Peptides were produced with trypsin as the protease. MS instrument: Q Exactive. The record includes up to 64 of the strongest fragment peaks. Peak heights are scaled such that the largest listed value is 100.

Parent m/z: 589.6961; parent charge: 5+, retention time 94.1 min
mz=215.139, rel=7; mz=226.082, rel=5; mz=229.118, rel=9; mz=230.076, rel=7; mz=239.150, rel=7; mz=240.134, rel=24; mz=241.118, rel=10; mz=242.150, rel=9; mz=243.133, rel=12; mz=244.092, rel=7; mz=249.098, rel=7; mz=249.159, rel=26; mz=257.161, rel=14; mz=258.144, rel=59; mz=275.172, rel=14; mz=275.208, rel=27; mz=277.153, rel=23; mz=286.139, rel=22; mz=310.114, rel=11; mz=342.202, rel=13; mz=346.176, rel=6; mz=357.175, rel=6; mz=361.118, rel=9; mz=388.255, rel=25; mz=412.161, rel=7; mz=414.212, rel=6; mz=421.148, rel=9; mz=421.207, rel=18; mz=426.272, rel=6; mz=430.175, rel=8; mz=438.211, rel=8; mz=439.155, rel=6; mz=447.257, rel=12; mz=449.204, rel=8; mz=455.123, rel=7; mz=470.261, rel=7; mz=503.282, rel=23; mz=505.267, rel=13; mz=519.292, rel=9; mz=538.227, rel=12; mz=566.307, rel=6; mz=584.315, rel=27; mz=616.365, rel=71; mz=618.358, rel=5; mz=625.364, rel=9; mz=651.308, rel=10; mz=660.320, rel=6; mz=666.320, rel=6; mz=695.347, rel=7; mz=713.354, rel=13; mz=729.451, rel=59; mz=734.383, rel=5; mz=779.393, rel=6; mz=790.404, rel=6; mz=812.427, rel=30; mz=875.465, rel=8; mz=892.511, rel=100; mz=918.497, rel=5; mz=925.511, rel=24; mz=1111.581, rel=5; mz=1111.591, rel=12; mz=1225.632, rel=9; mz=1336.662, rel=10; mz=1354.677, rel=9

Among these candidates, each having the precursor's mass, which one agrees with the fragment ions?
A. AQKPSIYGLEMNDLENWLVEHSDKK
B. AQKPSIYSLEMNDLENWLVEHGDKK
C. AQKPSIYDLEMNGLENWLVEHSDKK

B (AQKPSIYSLEMNDLENWLVEHGDKK). b and y ions matched in the spectrum: 2 for A, 12 for B and 2 for C.

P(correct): 99%
Matched peaks:
y2+: 275.208
int. HGD: 310.114
int. LVE: 342.202
int. LEN: 357.175
int. MND: 361.118
int. ENW-H2O: 412.161
int. NWL: 414.212
int. KPSI: 426.272
int. ENW: 430.175
int. HGDK: 438.211
int. EHGD: 439.155
y4+: 447.257
y5-H2O+: 566.307
y5+: 584.315
b6+: 625.364
y6-H2O+: 695.347
y6+: 713.354
y12++: 734.383
y7+: 812.427
b8+: 875.465
y8+: 925.511
y9+: 1111.591
y10+: 1225.632
y11-H2O+: 1336.662
y11+: 1354.677